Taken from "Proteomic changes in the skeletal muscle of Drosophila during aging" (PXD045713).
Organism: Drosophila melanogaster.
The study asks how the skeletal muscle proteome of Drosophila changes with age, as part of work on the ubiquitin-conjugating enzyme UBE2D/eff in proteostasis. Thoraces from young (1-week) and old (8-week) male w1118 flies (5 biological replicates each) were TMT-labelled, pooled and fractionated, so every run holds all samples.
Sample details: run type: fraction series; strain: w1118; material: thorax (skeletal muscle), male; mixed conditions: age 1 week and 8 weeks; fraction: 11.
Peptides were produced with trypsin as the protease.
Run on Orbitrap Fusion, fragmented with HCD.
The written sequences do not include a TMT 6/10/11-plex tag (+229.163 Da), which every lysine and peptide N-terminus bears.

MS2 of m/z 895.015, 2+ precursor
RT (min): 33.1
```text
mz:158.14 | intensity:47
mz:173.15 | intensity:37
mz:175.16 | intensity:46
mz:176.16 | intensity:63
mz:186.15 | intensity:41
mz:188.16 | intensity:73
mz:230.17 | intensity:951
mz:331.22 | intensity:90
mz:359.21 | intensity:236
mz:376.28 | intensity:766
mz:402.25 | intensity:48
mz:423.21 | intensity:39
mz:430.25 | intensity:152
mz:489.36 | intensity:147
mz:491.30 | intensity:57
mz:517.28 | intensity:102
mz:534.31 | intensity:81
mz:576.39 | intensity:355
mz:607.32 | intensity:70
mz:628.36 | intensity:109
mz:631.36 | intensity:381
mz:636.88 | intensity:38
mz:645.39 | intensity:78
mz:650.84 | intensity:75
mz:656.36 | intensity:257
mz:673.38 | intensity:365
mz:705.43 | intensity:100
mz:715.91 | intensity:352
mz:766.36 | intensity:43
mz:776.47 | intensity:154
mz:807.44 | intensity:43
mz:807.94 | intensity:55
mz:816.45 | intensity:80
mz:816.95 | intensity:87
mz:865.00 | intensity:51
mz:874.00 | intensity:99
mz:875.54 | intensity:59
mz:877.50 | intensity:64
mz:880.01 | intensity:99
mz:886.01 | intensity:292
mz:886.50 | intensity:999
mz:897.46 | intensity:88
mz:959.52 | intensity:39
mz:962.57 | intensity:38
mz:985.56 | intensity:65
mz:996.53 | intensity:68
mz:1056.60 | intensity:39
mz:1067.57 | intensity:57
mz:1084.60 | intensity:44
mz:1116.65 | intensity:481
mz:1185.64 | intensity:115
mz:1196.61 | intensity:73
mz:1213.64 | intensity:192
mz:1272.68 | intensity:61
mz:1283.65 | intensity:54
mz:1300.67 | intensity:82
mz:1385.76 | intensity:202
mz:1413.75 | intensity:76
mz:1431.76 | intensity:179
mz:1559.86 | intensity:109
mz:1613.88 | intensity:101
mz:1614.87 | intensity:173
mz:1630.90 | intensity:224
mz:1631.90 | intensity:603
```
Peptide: EASRPGSVAESIK, 99%
Modifications: only the fixed ones; Chemical formula: C71[13C]8H135N19[15N]2O25; Calculated mass: 1788.0147 Da; Explained intensity: 71%; Bond coverage: 11 of 12; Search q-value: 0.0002; Source protein: Microtubule-associated protein futsch (futsch, Q9W596); Position in protein: 2549-2561; Taxon: Drosophila melanogaster; Observed mass: 1788.015 Da; Residues the ladder does not order: P5-G6
Peak labels: precursor-NH3++ 886.50 | intact tag 230.17 | y1 376.28 | y9 1116.65 | b4 673.38 | y3 576.39 | y12++ 715.91 | precursor-H2O++ 886.01 | b4-NH3 656.36 | b1 359.21 | a12 1385.76 | b10 1213.64 | y5 776.47 | b2 430.25 | y2 489.36 | a10 1185.64 | y10-NH3++ 628.36 | b3 517.28 | y4 705.43 | a1 331.22 | b7-NH3 897.46 | b11 1300.67 | a4 645.39 | b12 1413.75 | b11++ 650.84 | b10-NH3 1196.61 | b10++ 607.32 | b8-NH3 996.53 | a11 1272.68 | y6 875.54 | b9-NH3 1067.57 | b11-NH3 1283.65 | a2 402.25 | b9 1084.60 | a9 1056.60 | y7 962.57 | y10++ 636.88